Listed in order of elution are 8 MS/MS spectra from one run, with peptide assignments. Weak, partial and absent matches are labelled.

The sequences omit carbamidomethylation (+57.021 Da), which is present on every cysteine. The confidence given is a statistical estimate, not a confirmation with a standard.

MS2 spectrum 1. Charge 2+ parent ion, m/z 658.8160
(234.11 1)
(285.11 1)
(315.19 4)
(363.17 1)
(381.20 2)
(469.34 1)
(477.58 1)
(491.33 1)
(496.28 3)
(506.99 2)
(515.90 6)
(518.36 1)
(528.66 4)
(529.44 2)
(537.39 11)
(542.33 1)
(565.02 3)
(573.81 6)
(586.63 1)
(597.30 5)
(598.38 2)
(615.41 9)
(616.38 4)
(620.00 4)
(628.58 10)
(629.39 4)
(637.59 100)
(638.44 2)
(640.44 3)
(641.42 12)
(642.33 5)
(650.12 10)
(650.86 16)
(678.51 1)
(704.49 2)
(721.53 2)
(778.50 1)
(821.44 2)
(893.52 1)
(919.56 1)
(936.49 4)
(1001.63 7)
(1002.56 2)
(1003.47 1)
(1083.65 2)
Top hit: GWHDSSEK(carb)ISK
How sure: 0.90
Annotation:
mz,ion
315.19,y5-H2O^2
496.28,b4
537.39,y9^2
650.12,prec-H2O^2
821.44,y7
936.49,y8
1083.65,b9

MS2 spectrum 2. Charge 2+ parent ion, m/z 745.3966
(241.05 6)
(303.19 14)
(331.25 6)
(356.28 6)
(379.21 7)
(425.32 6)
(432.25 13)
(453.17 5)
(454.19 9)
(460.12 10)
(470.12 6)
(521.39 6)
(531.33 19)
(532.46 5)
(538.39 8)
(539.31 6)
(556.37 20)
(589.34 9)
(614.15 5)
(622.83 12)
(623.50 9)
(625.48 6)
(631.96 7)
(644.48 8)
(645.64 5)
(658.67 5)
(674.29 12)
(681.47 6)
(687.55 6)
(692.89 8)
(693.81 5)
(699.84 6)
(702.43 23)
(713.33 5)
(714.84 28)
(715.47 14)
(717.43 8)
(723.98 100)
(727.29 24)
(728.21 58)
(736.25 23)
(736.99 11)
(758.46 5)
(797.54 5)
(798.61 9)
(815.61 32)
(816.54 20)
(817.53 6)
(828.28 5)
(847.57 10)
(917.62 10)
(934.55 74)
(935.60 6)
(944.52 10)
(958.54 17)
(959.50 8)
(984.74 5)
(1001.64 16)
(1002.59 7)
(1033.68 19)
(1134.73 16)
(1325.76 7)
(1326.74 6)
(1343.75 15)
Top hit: LNQTVSSK(carb)EEAIK
How sure: 0.80
Close rivals: something unlisted - 0.20
Annotation:
mz,ion
331.25,y3
356.28,b3
538.39,b5-H2O
556.37,b5
589.34,y5
625.48,b6-H2O
631.96,y11^2
702.43,a7
847.57,y7
917.62,y8-NH3
934.55,y8
935.60,y8 M+1
1033.68,y9
1134.73,y10
1325.76,b12-H2O
1343.75,b12

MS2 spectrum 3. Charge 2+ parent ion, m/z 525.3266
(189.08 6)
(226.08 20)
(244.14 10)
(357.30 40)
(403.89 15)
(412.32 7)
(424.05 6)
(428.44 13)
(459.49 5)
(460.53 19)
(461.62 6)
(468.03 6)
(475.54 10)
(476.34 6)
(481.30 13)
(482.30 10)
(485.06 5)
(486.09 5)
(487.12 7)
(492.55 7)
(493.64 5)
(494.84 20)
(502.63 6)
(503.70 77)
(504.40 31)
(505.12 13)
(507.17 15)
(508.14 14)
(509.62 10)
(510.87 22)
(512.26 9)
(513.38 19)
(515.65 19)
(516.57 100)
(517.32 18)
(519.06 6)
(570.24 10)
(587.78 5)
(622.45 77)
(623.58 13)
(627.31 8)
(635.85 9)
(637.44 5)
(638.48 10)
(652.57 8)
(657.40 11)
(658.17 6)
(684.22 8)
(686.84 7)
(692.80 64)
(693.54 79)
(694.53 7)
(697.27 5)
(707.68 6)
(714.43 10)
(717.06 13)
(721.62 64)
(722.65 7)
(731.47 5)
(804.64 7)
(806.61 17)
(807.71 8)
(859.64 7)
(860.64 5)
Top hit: (carb)-SLLAPLHKK
How sure: 0.90
Annotation:
mz,ion
244.14,b2
357.30,b3
403.89,y7^2
412.32,y3
428.44,b4
460.53,y8^2
516.57,prec-H2O^2
622.45,y5
623.58,y5 M+1
638.48,b6
693.54,y6
694.53,y6 M+1
806.61,y7
807.71,y7 M+1

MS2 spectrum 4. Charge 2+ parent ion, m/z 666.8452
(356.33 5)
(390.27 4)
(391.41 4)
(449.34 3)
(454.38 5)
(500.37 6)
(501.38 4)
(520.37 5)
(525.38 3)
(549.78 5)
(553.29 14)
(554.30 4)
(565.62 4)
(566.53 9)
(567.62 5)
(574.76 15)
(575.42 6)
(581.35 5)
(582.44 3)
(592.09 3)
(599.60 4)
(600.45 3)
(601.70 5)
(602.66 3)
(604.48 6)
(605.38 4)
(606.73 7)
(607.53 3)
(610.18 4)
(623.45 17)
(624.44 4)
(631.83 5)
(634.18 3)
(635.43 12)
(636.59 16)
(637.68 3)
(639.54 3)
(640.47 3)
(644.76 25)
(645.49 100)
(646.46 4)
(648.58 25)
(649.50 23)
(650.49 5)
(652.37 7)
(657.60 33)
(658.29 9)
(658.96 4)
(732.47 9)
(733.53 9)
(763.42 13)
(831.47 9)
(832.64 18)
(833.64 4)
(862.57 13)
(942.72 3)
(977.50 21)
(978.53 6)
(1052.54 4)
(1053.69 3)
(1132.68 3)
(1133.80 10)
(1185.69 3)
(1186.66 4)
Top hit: LAK(carb)DVQDEMLK
How sure: 0.70
Close rivals: (carb)-LAKDVQDEMLK - 0.15
Annotation (top candidate):
mz,ion
356.33,b3
391.41,y3
454.38,b4-NH3
520.37,y4
553.29,b5-NH3
554.30,b5-NH3 M+1
574.76,y9^2
635.43,y5
657.60,prec-H2O^2
763.42,y6
862.57,y7
942.72,b8
977.50,y8
978.53,y8 M+1
1186.66,b10

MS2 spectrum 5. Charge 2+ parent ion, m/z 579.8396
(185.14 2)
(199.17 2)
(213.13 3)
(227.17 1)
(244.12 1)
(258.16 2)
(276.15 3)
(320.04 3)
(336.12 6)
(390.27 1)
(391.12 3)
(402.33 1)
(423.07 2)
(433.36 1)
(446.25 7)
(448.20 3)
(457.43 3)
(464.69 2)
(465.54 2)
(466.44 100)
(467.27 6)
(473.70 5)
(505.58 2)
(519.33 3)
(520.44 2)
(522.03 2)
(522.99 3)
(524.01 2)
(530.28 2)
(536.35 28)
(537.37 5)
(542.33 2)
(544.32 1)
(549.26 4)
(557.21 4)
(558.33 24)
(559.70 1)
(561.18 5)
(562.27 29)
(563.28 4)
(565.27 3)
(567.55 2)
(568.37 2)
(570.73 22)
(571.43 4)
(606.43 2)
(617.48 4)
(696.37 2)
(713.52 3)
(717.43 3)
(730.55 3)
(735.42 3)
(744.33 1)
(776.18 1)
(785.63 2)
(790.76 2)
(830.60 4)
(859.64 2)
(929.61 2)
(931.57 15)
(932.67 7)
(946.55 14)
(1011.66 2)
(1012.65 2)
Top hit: VLSELK(carb)GIEK
How sure: 0.90
Annotation:
mz,ion
213.13,b2
276.15,y2
446.25,y4
570.73,prec-H2O^2
617.48,y5
696.37,b6-NH3
730.55,y6
859.64,y7
929.61,y8-NH3
946.55,y8

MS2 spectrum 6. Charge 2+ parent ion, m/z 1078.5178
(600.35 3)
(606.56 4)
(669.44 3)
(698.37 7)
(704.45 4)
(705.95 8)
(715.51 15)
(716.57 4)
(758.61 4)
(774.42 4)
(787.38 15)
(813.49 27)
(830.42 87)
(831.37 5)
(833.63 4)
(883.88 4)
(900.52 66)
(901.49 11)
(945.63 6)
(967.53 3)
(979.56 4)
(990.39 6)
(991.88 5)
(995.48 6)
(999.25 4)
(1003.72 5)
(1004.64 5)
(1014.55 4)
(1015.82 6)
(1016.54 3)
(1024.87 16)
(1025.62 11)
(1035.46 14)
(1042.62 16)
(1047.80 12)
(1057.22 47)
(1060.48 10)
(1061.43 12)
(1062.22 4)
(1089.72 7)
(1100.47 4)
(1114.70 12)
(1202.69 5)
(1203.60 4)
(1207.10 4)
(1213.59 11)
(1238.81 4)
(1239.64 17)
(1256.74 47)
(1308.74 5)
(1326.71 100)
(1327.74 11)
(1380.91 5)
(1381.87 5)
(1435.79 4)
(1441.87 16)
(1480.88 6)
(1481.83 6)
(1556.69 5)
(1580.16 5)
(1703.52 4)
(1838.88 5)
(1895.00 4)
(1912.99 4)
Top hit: (carb)-ISVRTDDPDVDPVGSCVGPK
How sure: 0.30
Close rivals: something unlisted - 0.70
Annotation:
mz,ion
600.35,b5
698.37,b6-NH3
704.45,y7
715.51,b6
716.57,b6 M+1
813.49,b7-NH3
830.42,b7
831.37,b7 M+1
900.52,y9
901.49,y9 M+1
1014.55,a9
1025.62,b9-NH3
1042.62,b9
1114.70,y11
1238.81,b11-H2O
1239.64,b11-NH3
1256.74,b11
1308.74,y13-H2O
1326.71,y13
1327.74,y13 M+1
1435.79,b13-NH3
1441.87,y14
1481.83,a14
1556.69,y15
1838.88,b17-NH3

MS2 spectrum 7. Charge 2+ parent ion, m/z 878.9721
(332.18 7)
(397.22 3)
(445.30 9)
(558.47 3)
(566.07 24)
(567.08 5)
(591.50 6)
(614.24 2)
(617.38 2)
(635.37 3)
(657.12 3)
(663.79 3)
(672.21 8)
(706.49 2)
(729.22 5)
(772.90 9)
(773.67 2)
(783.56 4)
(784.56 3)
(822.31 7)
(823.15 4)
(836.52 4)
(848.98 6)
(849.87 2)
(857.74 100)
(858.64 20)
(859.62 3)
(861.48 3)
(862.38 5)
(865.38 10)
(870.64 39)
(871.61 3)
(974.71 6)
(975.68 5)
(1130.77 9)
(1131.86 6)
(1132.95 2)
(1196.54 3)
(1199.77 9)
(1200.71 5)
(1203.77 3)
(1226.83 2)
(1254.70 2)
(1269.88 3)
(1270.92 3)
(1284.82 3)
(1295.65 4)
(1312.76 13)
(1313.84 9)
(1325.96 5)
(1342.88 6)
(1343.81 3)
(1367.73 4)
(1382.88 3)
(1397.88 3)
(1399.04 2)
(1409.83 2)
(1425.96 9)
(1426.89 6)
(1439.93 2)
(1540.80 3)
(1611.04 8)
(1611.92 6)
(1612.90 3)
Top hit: (carb)-AVSNPDRPFTAIIGGAK
How sure: 0.85
Close rivals: something unlisted - 0.15
Annotation:
mz,ion
332.18,y4
397.22,b4-H2O
445.30,y5
558.47,y6
566.07,y11^2
672.21,y13^2
729.22,y14^2
772.90,y15^2
783.56,b7
822.31,y16^2
974.71,y10
1130.77,y11
1131.86,y11 M+1
1199.77,b11
1200.71,b11 M+1
1284.82,a12
1295.65,b12-NH3
1312.76,b12
1313.84,b12 M+1
1325.96,y13-NH3
1342.88,y13
1343.81,y13 M+1
1397.88,a13
1425.96,b13
1426.89,b13 M+1
1439.93,y14-NH3
1611.04,b16
1611.92,b16 M+1

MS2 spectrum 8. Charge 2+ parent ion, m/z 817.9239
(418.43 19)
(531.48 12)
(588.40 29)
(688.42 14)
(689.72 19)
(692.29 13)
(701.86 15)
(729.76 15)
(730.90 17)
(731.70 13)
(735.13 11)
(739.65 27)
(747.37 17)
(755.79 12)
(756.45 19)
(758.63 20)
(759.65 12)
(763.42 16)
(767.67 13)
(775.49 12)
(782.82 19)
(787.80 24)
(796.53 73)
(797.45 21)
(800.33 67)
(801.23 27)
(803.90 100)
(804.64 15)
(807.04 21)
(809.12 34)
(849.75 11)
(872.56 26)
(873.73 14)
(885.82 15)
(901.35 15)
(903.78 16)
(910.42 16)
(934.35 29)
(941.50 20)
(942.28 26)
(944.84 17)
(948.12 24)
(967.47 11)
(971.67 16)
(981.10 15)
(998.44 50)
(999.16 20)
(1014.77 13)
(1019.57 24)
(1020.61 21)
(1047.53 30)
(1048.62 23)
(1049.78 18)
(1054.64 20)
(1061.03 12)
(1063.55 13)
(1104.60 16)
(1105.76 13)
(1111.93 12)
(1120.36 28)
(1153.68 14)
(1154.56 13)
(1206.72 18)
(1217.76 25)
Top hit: (carb)-DTAVDFANGLGLGLTK
How sure: 0.90
Annotation:
mz,ion
418.43,y4
531.48,y5
588.40,y6
692.29,b6
758.63,y8
759.65,y8 M+1
763.42,b7
809.12,prec-H2O^2
872.56,y9
873.73,y9 M+1
934.35,b9
1047.53,b10
1048.62,b10 M+1
1104.60,b11
1105.76,b11 M+1
1217.76,b12

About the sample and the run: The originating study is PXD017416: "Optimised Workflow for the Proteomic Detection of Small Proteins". Derived from Bacillus subtilis subsp. subtilis str. 168. Sample conditions: strain: 168 trp+; material: cells; extract: Lys-C digest; method: LTQ Orbitrap Elite, CID. Precursors were fragmented using CID. Fragment tolerance: 0.5 m/z.